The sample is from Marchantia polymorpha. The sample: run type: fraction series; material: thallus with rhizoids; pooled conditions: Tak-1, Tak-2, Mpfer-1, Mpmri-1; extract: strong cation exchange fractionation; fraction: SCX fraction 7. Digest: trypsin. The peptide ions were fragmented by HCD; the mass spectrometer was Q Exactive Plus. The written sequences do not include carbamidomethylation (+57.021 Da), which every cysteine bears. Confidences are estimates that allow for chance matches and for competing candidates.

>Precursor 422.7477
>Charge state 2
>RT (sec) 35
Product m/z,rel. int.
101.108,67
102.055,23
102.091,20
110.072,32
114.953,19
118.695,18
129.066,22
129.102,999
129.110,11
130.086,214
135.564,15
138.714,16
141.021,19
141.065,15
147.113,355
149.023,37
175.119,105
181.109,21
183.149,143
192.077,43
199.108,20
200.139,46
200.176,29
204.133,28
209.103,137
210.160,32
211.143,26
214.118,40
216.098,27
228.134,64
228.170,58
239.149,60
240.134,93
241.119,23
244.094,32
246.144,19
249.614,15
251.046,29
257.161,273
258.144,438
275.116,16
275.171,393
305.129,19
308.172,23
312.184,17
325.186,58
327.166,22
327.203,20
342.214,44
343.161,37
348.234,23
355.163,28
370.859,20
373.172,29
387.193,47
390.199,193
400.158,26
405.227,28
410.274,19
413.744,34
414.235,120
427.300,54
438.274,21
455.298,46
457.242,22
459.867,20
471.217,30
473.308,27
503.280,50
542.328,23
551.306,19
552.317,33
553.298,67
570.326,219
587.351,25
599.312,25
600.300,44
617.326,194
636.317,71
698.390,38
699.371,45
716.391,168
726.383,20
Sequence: KVNIN(deam)QK [almost certain]
Mods: deamidation on N5; Formula: C36H65N11O12; Matched intensity: 76%; Bond coverage: 6 of 6; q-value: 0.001; Stretches of unproven order: none
Annotated peaks: 129.102 is y1-H2O, 258.144 is y2-NH3, 275.171 is y2, 147.113 is y1, 257.161 is y2-H2O, 570.326 is b5, 130.086 is y1-NH3, 617.326 is y5, 390.199 is y3, 716.391 is y6, 414.235 is precursor-NH3++, 553.298 is b5-NH3, 101.108 is a1, 228.134 is int. NI, 228.170 is b2, 325.186 is b3-NH3, 427.300 is a4, 503.280 is y4, 200.139 is int. NI-CO, 455.298 is b4, 699.371 is y6-NH3, 600.300 is y5-NH3, 342.214 is b3, 214.118 is int. VN, 698.390 is b6, 343.161 is int. NIN(deam), 413.744 is precursor-H2O++, 552.317 is b5-H2O, 244.094 is int. N(deam)Q, 210.160 is b2-H2O, 471.217 is int. NIN(deam)Q, 200.176 is a2, 373.172 is y3-NH3, 216.098 is int. N(deam)Q-CO, 211.143 is b2-NH3, 542.328 is a5, 438.274 is b4-NH3, 327.203 is int. VNI